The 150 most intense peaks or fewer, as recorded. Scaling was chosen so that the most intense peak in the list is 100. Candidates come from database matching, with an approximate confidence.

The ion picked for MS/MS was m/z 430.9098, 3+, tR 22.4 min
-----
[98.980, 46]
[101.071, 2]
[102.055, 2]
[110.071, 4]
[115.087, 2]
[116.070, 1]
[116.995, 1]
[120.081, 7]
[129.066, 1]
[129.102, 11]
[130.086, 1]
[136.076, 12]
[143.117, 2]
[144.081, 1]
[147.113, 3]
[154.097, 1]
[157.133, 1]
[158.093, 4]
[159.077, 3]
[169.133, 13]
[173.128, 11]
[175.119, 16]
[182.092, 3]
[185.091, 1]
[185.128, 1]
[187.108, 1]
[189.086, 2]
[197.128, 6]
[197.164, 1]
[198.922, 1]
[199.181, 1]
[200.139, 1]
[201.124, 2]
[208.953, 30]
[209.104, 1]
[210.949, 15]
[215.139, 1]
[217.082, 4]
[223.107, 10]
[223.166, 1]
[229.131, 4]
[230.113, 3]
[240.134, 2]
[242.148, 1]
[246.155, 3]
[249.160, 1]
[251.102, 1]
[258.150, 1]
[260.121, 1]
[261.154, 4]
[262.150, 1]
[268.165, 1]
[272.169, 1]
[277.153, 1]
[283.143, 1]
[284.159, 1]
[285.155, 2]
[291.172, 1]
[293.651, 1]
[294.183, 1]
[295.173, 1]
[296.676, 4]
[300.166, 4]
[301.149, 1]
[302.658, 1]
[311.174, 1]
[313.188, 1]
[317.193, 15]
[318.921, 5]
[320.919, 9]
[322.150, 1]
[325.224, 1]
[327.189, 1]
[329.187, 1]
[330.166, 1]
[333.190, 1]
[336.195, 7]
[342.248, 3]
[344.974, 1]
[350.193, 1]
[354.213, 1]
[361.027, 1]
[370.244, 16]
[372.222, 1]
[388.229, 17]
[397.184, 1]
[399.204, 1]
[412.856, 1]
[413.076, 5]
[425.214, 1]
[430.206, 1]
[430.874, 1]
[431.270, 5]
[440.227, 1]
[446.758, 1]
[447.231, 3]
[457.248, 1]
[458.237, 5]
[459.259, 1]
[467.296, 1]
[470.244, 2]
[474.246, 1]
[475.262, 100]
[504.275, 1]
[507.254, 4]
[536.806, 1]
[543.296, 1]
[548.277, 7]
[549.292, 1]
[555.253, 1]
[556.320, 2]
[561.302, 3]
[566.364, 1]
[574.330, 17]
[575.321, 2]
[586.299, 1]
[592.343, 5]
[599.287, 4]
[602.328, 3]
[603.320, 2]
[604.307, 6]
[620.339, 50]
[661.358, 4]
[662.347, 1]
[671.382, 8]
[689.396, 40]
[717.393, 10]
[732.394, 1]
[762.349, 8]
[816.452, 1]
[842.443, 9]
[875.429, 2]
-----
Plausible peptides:
1. SYKAGLPVSAAAR (prob. 0.99)
Calculated monoisotopic mass: 1289.7092 Da | Share of listed intensity explained: 57% | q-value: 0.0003 | Source protein: Uncharacterized protein (SMACR_12071, A0A8S8ZY69) | Protein positions: 1251-1263 | Protein's organism: Sordaria macrospora | Measured neutral mass: 1289.708 Da | Residues whose order the peaks leave open: S1-Y2, K3-G5
Peak identities: int(AG-CO) 101.071, int(AG) 129.066, immonium Y 136.076, y1-NH3 158.093, int(SA) 159.077, int(PV-CO) 169.133, y1 175.119, int(VS) 187.108, int(PV) 197.128, int(KA) 200.139, a2 223.107, y2-NH3 229.131, int(SAA) 230.113, int(AGL) 242.148, y2 246.155, b2 251.102, int(GLP) 268.165, int(PVS) 284.159, y3-NH3 300.166, int(SAAA) 301.149, y3 317.193, y7-H2O²⁺ 327.189, y7²⁺ 336.195, b7-H2O²⁺ 350.193, int(KAGL) 370.244, y4 388.229, y5-H2O 457.248, y5-NH3 458.237, y5 475.262, b5 507.254, y6-H2O 556.320, y6 574.330, a6 592.343, b6-H2O 602.328, b6 620.339, y7 671.382, a7 689.396, b7 717.393

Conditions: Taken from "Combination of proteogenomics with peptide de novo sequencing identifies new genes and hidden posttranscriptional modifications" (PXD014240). Species: Sordaria macrospora. Sample details: strain: R19027 (wild type); genotype: wild type; genome: PRJNA391581; material: mycelium; time: 7 days; medium: BMM liquid medium; method: trypsin digestion, pH 8. Proteins were subjected to digestion with trypsin.